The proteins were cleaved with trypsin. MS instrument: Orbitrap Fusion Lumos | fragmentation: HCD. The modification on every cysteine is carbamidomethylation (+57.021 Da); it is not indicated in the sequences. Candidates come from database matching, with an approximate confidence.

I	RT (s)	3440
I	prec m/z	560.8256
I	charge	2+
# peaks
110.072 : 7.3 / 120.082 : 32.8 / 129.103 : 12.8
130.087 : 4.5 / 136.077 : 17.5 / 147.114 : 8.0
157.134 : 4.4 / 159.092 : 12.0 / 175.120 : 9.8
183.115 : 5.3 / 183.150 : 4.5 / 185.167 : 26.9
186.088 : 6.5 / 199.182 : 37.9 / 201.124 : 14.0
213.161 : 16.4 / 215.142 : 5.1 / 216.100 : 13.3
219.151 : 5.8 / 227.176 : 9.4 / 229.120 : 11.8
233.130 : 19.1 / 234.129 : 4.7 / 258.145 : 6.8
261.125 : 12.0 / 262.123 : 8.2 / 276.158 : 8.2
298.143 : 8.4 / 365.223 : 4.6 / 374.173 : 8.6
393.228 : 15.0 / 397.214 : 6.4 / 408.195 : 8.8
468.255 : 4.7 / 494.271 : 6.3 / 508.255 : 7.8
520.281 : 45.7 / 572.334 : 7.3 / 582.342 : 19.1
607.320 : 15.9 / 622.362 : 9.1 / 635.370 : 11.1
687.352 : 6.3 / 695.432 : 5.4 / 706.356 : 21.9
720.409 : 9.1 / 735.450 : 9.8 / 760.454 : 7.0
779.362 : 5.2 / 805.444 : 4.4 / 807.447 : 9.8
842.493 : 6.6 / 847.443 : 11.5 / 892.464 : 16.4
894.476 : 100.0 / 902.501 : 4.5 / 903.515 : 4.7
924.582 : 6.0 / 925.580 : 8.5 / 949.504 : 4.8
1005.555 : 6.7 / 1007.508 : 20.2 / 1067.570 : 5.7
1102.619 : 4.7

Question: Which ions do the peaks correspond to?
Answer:
m/z 175.120: y1
m/z 393.228: y3
m/z 508.255: y4
m/z 607.320: y5
m/z 720.409: y6
m/z 807.447: y7
m/z 894.476: y8
m/z 227.176: b2
m/z 199.182: a2
m/z 120.082: immonium F

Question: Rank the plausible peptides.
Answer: LISSLVN(+0.98)FAR, confident

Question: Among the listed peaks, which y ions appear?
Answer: y1, y3, y4, y5, y6, y7 and y8.

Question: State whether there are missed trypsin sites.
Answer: No missed cleavages.

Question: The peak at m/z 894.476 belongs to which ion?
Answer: The annotation at m/z 894.476 is y8, which stands for the last 8 residues (SSLVNFAR), charge 1+.

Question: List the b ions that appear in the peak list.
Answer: b2.